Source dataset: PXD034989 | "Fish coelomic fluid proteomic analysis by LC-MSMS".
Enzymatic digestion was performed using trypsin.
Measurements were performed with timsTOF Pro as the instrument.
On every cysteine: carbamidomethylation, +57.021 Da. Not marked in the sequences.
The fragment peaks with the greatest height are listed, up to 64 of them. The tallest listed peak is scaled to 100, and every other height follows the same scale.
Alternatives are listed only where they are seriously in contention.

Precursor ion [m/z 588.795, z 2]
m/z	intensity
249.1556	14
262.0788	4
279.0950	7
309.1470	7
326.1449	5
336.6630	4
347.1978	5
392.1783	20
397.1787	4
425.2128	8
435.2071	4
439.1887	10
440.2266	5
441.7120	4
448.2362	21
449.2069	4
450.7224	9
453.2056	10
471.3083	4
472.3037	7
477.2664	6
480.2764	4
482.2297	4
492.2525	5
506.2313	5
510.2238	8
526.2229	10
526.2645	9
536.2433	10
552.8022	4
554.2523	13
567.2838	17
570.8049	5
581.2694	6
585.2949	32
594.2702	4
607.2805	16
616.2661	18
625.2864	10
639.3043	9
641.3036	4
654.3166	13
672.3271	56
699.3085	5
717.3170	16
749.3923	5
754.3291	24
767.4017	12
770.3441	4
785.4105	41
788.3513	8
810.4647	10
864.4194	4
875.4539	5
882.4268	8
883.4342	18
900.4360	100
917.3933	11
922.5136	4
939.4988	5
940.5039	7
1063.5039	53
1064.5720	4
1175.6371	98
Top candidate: LYDLSHTAEK
Probability: 99%
Modified residues: none; Elemental formula: C52H81N13O18; Intensity explained: 53%; Cleavages seen: 6 of 9; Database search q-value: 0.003; Protein match: Fetuin-B-like (si:ch211-284e20.8, A0A8C9YA44); Position in protein: 57-66; Precursor neutral mass: 1175.575 Da; Order not fixed by the main ion series: T7-K10
What each peak is: 249.16 = a2, 279.10 = YD internal, 326.14 = SHT internal, 336.66 = y6²⁺, 392.18 = b3, 397.18 = SHTA internal, 439.19 = HTAE internal, 441.71 = y8-H2O²⁺, 448.24 = y4, 450.72 = y8²⁺, 453.21 = DLSH internal, 567.28 = y5-H2O, 585.29 = y5, 654.32 = y6-H2O, 672.33 = y6, 767.40 = y7-H2O, 785.41 = y7, 882.43 = y8-H2O, 883.43 = b8-H2O, 900.44 = y8, 1063.50 = y9